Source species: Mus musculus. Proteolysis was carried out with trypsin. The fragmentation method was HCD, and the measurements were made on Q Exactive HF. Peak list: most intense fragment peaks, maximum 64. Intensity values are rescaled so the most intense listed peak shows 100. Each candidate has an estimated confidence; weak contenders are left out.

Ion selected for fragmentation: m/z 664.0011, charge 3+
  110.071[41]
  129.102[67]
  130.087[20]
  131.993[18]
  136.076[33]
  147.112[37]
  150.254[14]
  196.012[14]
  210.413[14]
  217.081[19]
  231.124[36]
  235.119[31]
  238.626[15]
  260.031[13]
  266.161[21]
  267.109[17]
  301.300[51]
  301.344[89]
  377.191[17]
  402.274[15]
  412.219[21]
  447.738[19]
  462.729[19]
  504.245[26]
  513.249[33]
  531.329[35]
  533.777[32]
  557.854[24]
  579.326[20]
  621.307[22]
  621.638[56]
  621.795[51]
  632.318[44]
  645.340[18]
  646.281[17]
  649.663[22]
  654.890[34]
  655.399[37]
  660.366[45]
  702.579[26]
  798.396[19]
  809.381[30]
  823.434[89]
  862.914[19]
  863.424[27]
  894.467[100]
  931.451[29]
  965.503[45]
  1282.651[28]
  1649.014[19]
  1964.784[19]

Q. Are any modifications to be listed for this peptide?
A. Modifications to report: none.

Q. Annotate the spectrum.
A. 147.112 is y1+ +K | 531.329 is y4+ +ERV | 660.366 is y5+ +E | 823.434 is y6+ +Y | 412.219 is y6++ | 894.467 is y7+ +A | 447.738 is y7++ | 965.503 is y8+ +A | 533.777 is y9++ +T | 798.396 is y14++ | 862.914 is y15++ +E | 931.451 is y16++ +H | 266.161 is b2+ +KH | 579.326 is b5+ +EAI | 462.729 is b8++ +ETD | 513.249 is b9++ +T | 129.102 is y1-H2O+ | 130.087 is y1-NH3+ | 377.191 is b3-H2O+ | 504.245 is b9-H2O++ | 217.081 is internal TD | 267.109 is internal HE | 110.071 is immonium H | 136.076 is immonium Y

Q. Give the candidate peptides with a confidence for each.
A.
1. KHEAIETDTAAYEERVK (99%)

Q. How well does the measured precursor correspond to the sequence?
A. The error is +0.6 ppm, given a calculated m/z of 664.0007.